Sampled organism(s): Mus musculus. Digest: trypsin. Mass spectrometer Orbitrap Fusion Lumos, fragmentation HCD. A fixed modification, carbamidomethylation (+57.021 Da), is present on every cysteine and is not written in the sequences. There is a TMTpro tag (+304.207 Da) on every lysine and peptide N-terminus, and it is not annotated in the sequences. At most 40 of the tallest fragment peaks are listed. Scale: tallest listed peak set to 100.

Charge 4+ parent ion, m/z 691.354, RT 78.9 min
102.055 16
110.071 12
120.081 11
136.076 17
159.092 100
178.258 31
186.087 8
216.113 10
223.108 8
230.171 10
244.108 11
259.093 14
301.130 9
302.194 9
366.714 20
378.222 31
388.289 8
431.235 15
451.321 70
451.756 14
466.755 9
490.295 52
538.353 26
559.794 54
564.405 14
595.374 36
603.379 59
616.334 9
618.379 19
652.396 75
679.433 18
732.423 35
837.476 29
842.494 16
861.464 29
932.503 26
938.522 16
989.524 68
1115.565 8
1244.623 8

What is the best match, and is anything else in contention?
GQIEEAGWSYVGGWTGQGGSK
Assignment confidence: confident

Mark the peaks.
* 102.055 = immonium E
* 136.076 = immonium Y
* 159.092 = immonium W
* 186.087 = int. GQ
* 216.113 = int. GW-CO
* 244.108 = int. GW
* 259.093 = int. EE
* 301.130 = int. GGW
* 451.321 = y1
* 490.295 = b2
* 538.353 = y2
* 595.374 = y3
* 603.379 = b3
* 652.396 = y4
* 732.423 = b4
* 837.476 = y6
* 861.464 = b5
* 932.503 = b6
* 938.522 = y7
* 989.524 = b7
* 1244.623 = b9-H2O

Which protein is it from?
ATP-dependent 6-phosphofructokinase, muscle type (Pfkm, P47857), residues 446 to 466.